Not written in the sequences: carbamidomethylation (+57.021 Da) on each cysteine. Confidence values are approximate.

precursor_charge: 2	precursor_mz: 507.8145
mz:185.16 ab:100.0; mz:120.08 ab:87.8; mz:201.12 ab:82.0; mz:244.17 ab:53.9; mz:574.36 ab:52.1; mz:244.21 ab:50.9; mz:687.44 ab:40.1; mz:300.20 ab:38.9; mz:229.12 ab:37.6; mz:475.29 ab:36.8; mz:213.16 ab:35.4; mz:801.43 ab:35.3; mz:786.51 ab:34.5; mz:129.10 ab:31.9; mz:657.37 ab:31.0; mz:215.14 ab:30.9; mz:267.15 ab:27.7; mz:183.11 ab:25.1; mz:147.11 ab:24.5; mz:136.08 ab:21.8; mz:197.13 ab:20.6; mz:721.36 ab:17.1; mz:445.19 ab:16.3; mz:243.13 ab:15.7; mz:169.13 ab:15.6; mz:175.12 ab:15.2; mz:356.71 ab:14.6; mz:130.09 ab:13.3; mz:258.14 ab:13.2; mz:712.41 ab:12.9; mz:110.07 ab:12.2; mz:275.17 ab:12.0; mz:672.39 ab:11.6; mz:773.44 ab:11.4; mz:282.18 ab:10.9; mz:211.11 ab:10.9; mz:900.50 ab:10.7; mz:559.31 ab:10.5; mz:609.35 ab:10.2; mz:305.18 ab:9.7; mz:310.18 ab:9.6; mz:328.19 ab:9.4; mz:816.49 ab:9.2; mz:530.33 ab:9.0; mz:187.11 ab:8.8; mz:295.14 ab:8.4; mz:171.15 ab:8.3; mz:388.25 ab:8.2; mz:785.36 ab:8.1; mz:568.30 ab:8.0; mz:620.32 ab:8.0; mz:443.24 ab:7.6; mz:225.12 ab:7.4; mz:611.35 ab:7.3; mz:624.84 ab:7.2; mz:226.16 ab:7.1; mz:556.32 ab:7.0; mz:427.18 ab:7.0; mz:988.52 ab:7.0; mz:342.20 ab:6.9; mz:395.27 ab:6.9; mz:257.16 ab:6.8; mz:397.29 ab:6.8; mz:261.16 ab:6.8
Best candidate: EVVIVSLQK (confident)
Formula: C46H83N11O14
Calculated mass: 1013.6121 Da
Share of listed intensity explained: 32%
Backbone bonds with an ion: 7 of 8
Order taken from the database: E1-V2
Peak identities: 129.10 y1-H2O, 130.09 y1-NH3, 147.11 y1, 201.12 a2, 211.11 b2-H2O, 229.12 b2, 257.16 y2-H2O, 258.14 y2-NH3, 275.17 y2, 310.18 b3-H2O, 328.19 b3, 388.25 y3, 475.29 y4, 574.36 y5, 687.44 y6, 786.51 y7

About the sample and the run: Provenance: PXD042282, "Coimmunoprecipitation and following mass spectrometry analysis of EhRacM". Source organism: Entamoeba histolytica HM-1:IMSS. Experimental condition: strain: HM-1:IMSS; material: trophozoites; genotype: empty vector (pEhEx-HA mock); treatment: DSP crosslinking; medium: BIS medium; extract: anti-HA co-immunoprecipitation eluate. The proteins had been digested by trypsin. Acquired on Orbitrap Fusion Lumos.